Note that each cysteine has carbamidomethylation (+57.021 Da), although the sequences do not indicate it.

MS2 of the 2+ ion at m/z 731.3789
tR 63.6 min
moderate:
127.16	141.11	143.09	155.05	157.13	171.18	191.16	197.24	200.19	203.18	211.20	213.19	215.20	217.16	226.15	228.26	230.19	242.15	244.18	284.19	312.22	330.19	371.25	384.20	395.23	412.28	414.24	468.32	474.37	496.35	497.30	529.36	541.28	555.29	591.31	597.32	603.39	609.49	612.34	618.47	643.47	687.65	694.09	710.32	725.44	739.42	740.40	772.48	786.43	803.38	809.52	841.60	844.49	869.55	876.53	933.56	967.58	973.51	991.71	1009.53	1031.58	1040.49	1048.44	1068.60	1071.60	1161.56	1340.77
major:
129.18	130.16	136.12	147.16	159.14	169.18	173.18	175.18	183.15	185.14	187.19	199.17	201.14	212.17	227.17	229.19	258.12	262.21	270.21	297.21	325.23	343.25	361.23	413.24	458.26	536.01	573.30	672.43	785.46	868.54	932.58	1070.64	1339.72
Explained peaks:
129.18  y1-H2O
147.16  y1
201.14  a2
211.20  b2-H2O
229.19  b2
312.22  b3-H2O
325.23  y3-H2O
330.19  b3
343.25  y3
413.24  b4-H2O
458.26  y4
555.29  y5-H2O
573.30  y5
672.43  y6
772.48  b7-H2O
785.46  y7
786.43  y7 M+1
932.58  y8
933.56  y8 M+1
1031.58  y9
Candidate: LDTTVM[+15.9949]LVDDPVK
P(correct): 0.99
Molecular formula: C63H108N14O23S
Share of listed intensity explained: 29%
Taxon: Mycolicibacterium smegmatis
Precursor neutral mass: 1460.743 Da
Residues the ladder does not order: L1-D2, P11-V12

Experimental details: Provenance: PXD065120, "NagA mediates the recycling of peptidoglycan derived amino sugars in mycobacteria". Taxonomy: Mycolicibacterium smegmatis. Sample details: material: whole cells; medium: Middlebrook 7H9; time: mid-exponential phase (OD600 0.8); genotype: wild type. Protease used: trypsin. Instrument of acquisition: Orbitrap Fusion. Low-resolution MS/MS; allow 0.5 m/z on fragment masses.